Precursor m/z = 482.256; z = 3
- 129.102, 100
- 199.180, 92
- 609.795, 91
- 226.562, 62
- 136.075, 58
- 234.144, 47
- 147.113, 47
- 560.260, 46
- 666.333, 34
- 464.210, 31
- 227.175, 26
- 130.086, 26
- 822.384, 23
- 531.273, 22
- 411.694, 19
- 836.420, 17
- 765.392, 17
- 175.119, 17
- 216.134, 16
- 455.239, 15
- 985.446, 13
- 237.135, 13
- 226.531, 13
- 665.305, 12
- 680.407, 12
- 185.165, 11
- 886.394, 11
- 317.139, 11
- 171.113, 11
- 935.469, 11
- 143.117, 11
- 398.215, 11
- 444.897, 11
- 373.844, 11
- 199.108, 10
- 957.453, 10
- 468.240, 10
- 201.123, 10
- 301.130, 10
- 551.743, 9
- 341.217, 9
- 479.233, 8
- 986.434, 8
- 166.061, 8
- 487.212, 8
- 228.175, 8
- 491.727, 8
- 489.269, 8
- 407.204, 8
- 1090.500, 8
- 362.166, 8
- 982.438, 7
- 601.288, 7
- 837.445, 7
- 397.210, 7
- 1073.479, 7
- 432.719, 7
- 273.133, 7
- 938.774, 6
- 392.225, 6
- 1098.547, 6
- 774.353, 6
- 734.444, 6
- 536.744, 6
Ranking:
  IIVHDRENAYSK (confident)
Backbone bonds with an ion: 9 of 11
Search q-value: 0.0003
Residues whose order the peaks leave open: D5-R6, E7-N8
Fragment assignments: {"129.102": "y1-H2O", "199.180": "a2", "609.795": "y10^2", "136.075": "immonium Y", "234.144": "y2", "147.113": "y1", "560.260": "y9^2", "666.333": "y11^2", "227.175": "b2", "130.086": "y1-NH3", "216.134": "y2-H2O", "237.135": "internal-VH", "373.844": "y9^3", "199.108": "y3^2", "468.240": "y4", "551.743": "y9-NH3^2", "228.175": "b2 13C", "491.727": "y8^2", "489.269": "b8^2", "601.288": "y10-NH3^2", "397.210": "y3", "734.444": "b6"}

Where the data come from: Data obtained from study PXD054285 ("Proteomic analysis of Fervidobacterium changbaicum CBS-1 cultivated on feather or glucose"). Sample organism: Fervidobacterium changbaicum. The sample was digested using trypsin. Analysis was carried out on Orbitrap Exploris 480.